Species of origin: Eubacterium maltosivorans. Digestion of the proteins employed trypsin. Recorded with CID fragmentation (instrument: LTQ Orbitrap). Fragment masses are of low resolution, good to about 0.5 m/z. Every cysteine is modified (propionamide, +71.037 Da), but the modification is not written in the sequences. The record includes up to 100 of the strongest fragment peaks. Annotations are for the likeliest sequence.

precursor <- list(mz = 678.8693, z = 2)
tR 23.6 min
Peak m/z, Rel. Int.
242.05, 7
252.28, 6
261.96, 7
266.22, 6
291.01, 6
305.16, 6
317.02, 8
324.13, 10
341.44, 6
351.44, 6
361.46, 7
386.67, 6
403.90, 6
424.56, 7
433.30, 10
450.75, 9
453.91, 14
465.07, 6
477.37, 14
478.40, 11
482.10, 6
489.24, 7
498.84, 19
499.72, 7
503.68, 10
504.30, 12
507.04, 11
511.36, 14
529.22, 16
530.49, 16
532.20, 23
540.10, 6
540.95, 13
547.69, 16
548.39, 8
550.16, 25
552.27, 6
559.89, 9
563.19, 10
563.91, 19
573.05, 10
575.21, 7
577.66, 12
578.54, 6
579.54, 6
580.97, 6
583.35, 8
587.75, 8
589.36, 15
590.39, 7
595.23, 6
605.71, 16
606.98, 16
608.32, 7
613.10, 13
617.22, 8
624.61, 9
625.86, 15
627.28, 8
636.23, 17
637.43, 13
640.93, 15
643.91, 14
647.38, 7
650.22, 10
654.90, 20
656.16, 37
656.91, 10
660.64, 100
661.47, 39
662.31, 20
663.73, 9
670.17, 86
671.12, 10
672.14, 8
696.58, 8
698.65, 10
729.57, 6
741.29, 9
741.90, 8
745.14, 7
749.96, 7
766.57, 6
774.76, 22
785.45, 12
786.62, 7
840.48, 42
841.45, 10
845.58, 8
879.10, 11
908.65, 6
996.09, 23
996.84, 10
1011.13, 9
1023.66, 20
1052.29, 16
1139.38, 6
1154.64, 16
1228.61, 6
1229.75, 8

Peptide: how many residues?
14 residues.

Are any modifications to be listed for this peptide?
None.

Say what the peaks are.
y3 (305.16) | y5 (529.22) | y7 (741.29) | y8 (840.48) | y10^2+ (498.84) | y12 (1154.64) | b3-18 (242.05) | a6 (489.24) | p-18^2+ (670.17) | y8 M+1 (841.45)

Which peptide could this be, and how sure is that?
MAGTGVVIVSHSAK (near certain)

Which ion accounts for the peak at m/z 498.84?
m/z 498.84: y10^2+, the last 10 residues (GVVIVSHSAK), charge 2+.

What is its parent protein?
phosphoenolpyruvate--glycerone phosphotransferase (CPZ25_014545, A0A4P9CCB3), residues 1 to 14.